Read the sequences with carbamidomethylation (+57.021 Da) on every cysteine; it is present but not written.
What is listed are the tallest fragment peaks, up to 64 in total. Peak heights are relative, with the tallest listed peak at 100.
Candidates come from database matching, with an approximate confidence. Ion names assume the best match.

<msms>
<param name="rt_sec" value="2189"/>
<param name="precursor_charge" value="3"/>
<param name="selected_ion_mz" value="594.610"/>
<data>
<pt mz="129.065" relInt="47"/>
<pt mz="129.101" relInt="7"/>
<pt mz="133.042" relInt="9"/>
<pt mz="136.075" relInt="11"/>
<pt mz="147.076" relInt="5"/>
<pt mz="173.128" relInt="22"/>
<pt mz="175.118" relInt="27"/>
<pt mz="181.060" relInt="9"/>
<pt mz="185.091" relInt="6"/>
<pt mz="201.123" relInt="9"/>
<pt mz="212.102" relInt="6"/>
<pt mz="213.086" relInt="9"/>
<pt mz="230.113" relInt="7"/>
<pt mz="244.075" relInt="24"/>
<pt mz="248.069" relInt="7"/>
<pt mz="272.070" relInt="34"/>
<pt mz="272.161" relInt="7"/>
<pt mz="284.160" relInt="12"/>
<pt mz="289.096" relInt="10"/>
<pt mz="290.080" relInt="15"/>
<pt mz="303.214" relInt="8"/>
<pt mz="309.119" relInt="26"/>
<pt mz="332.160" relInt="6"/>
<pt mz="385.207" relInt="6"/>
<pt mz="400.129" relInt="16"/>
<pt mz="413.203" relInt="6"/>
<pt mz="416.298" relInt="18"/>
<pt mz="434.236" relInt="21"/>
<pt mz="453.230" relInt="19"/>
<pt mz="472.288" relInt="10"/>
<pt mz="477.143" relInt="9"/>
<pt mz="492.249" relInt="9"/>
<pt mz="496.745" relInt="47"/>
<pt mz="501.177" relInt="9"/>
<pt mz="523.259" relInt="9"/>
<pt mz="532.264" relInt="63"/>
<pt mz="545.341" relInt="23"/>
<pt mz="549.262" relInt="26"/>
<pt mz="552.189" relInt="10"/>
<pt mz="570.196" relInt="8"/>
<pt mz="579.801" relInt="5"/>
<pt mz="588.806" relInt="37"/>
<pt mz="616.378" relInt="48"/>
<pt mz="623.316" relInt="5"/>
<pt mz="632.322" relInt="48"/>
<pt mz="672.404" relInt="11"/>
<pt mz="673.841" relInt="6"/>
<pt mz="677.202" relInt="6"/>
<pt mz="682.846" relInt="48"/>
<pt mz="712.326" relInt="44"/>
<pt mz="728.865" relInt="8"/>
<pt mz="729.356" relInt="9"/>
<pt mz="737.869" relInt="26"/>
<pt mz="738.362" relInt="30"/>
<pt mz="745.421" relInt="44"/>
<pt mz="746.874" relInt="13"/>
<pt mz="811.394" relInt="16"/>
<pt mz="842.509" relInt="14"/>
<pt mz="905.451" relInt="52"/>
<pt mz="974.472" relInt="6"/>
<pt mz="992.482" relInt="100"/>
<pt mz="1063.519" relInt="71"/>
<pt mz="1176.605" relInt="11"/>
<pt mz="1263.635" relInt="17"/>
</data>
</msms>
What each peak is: y1 175.118, y2 303.214, y3 416.298, y4 545.341, y5 616.378, y6 745.421, y7 905.451, y7^2+ 453.230, y8 992.482, y8^2+ 496.745, y9 1063.519, y9^2+ 532.264, y10 1176.605, y10^2+ 588.806, y11 1263.635, y11^2+ 632.322, y12^2+ 682.846, y13^2+ 746.874, b2 290.080, y8-H2O 974.472, y9-H2O^2+ 523.259, y10-H2O^2+ 579.801, y11-H2O^2+ 623.316, y12-H2O^2+ 673.841, y13-H2O^2+ 737.869, y13-NH3^2+ 738.362, b2-H2O 272.070, b3-H2O 400.129, b4-H2O 501.177, int. SL-CO 173.128, int. SL 201.123, int. QT-H2O 212.102, int. QT 230.113, int. SC 248.069, int. SLA 272.161, int. CQ 289.096, immonium C(cam) 133.042
Match: ECQTSLASCEAELKR, 0.99
Modified residues: only the fixed ones
Theoretical neutral mass: 1780.8084 Da
Protein match: K(+) efflux antiporter 2 (KIW84_045189, A0A9D4XHX9)
Organism: Pisum sativum
Neutral mass: 1780.808 Da
Order taken from the database: E1-C2

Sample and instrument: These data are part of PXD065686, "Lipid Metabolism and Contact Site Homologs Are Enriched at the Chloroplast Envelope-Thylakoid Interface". Sample source (organism): Lathyrus oleraceus. Conditions of this sample: material: chloroplast membrane fraction; extract: sucrose gradient membrane fraction, in-gel tryptic digest. The proteins underwent trypsin digestion. Note that the instrument was Orbitrap Eclipse.